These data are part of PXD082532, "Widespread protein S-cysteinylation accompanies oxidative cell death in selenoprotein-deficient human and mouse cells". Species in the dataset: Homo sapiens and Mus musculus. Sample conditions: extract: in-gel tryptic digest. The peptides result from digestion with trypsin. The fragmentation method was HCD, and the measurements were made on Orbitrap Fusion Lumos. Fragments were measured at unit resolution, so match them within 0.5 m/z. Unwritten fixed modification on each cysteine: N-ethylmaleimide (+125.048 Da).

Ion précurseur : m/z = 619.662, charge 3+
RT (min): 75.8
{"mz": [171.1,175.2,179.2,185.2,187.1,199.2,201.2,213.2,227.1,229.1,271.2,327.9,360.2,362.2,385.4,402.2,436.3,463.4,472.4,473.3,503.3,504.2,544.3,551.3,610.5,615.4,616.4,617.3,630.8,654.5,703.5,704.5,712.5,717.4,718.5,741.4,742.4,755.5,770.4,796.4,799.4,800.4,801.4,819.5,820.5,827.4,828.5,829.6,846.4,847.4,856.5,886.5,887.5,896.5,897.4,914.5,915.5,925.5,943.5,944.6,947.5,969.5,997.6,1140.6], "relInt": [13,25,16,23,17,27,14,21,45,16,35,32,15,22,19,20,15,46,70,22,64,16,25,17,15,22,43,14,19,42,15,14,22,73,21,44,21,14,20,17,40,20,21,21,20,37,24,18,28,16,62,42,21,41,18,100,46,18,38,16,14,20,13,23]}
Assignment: (ac)-LRLESEGSPETLTNLR [likely, 75%]
Neutral mass: 1855.964 Da
Ions assigned: 175.2 is y1 | 402.2 is y3 | 503.3 is y4 | 616.4 is y5 | 717.4 is y6 | 846.4 is y7 | 943.5 is y8 | 472.4 is y8++ | 544.3 is y10++ | 213.2 is b3++ | 770.4 is b6 | 827.4 is b7 | 914.5 is b8 | 1140.6 is b10 | 271.2 is y2-NH3 | 925.5 is y8-H2O | 896.5 is b8-H2O | 504.2 is y4 isotope | 617.3 is y5 isotope | 718.5 is y6 isotope | 847.4 is y7 isotope | 897.4 is b8-H2O isotope | 915.5 is b8 isotope | 944.6 is y8 isotope